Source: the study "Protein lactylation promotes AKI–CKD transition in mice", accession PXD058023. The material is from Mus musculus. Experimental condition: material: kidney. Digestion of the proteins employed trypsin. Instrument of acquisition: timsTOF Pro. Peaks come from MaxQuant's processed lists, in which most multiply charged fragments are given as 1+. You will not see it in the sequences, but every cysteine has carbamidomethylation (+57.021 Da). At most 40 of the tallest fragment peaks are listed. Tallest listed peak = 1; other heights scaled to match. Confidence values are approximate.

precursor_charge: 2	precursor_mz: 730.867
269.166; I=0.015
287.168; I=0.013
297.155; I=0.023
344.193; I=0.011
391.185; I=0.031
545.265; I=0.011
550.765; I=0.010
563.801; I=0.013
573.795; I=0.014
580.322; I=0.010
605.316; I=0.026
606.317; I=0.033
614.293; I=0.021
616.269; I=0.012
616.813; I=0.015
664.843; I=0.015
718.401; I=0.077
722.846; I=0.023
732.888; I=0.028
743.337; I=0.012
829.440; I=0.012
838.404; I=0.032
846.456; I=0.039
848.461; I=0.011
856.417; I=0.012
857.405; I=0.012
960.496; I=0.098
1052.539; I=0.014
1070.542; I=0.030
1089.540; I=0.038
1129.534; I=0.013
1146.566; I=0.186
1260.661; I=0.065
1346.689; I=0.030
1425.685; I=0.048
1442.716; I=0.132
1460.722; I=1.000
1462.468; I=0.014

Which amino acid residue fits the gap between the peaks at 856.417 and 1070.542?
The observed gap, 214.125, agrees with the residue mass of lysine (K) with hydroxyisobutyrylation, 214.132.

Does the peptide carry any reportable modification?
Yes, this peptide carries hydroxyisobutyrylation on K10.

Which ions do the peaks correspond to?
391.185	y3 +DEK
605.316	y4 +K[+86.0368]
718.401	y5 +I
846.456	y6 +Q
960.496	y7 +N
1089.540	y8 +E
545.265	y8(2+)
1146.566	y9 +G
573.795	y9(2+)
1346.689	y11 +SL
743.337	b8
856.417	b9 +I
1070.542	b10 +K[+86.0368]
829.440	y6-NH3
1129.534	y9-NH3
664.843	y11-H2O(2+)
297.155	b4-H2O
838.404	b9-H2O
1052.539	b10-H2O
1460.722	prec

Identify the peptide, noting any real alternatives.
#1 GGSLGENQIK[+86.0368]DEK | fairly confident, 90%